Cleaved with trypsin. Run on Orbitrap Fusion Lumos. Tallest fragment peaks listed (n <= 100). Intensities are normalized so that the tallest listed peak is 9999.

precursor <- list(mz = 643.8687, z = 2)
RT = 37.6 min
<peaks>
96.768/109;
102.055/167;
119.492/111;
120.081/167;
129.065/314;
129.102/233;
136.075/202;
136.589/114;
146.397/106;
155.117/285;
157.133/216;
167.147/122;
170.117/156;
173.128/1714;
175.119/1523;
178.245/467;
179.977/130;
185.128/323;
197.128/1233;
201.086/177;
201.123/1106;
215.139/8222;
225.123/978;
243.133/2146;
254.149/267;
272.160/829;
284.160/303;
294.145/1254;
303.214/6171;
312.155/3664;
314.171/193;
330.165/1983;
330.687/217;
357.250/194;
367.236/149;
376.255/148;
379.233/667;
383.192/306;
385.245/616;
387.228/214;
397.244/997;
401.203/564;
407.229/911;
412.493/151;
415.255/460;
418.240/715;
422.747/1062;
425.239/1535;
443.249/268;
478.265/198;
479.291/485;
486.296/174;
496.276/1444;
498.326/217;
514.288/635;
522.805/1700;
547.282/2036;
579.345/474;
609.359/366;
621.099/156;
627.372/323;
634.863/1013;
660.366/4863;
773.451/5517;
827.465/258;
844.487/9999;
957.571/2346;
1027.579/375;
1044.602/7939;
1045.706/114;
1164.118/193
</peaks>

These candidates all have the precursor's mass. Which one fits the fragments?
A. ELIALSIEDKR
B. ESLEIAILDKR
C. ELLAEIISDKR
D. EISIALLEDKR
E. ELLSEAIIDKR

Best fit: D

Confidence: 0.99
Peak assignments:
m/z 102.055: a1
m/z 157.133: internal IA-CO
m/z 173.128: internal IS-CO
m/z 175.119: y1
m/z 185.128: internal IA
m/z 201.123: internal IS
m/z 215.139: a2
m/z 225.123: b2-H2O
m/z 243.133: b2
m/z 254.149: internal SIA-H2O
m/z 272.160: internal SIA
m/z 303.214: y2
m/z 312.155: b3-H2O
m/z 330.165: b3
m/z 330.687: y5++
m/z 385.245: internal ISIA
m/z 387.228: y6++
m/z 415.255: a4
m/z 418.240: y3
m/z 422.747: y7++
m/z 425.239: b4-H2O
m/z 443.249: b4
m/z 479.291: y8++
m/z 496.276: b5-H2O
m/z 514.288: b5
m/z 522.805: y9++
m/z 547.282: y4
m/z 579.345: y10++
m/z 609.359: b6-H2O
m/z 627.372: b6
m/z 634.863: precursor-H2O++
m/z 660.366: y5
m/z 773.451: y6
m/z 827.465: y7-NH3
m/z 844.487: y7
m/z 957.571: y8
m/z 1027.579: y9-NH3
m/z 1044.602: y9